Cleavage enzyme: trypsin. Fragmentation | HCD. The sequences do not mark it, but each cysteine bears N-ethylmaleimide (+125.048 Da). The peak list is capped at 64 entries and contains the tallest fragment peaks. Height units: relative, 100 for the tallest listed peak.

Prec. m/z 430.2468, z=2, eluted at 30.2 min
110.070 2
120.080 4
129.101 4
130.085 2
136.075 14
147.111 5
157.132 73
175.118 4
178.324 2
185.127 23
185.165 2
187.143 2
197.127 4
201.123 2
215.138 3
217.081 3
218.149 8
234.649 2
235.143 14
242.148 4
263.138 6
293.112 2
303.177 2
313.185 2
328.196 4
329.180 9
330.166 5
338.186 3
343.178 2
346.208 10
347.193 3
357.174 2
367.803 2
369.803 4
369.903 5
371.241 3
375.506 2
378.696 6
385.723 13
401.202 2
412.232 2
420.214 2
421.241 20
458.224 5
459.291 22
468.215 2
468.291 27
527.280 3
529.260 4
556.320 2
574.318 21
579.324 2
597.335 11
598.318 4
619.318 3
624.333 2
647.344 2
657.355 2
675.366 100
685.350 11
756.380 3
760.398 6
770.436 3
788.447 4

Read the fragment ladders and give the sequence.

Precursor neutral mass is 858.479 Da (m/z 430.2468, charge state 2+).

y ions, from the C-terminus, starting at water plus a proton (19.018):
y1 147.111: +128.093 = K
y2 218.149: +71.038 = A
y3 346.208: +128.059 = Q
y4 459.291: +113.083 = L/I
y5 574.318: +115.027 = D
y6 675.366: +101.048 = T
y7 788.447: +113.081 = L/I
Difference between MH+ and the last y ion: 71.04 = A

Stepping through the b ions from the N-terminus, beginning from a proton (1.007):
b2 185.127: +184.120 = possibly A + L/I (order not shown)
b4 401.202: +216.075 = possibly D + T, or E + S (order not shown)

Peptide matched to the spectrum: ALTDIQAK, computed mass 858.481 Da. The ladders do not distinguish L from I.

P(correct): 99%
Assignments: 147.111 is y1 | 218.149 is y2 | 346.208 is y3 | 459.291 is y4 | 574.318 is y5 | 675.366 is y6 | 338.186 is y6(2+) | 788.447 is y7 | 185.127 is b2 | 401.202 is b4 | 129.101 is y1-18 | 130.085 is y1-17 | 201.123 is y2-17 | 328.196 is y3-18 | 329.180 is y3-17 | 657.355 is y6-18 | 770.436 is y7-18 | 385.723 is y7-18(2+) | 624.333 is b6-18 | 157.132 is a2 | 421.241 is parent-18(2+) | 187.143 is internal-LT-28 | 197.127 is internal-LT-18 | 215.138 is internal-LT | 217.081 is internal-TD | 242.148 is internal-IQ | 313.185 is internal-IQA | 330.166 is internal-LTD | 357.174 is internal-DIQ | 458.224 is internal-TDIQ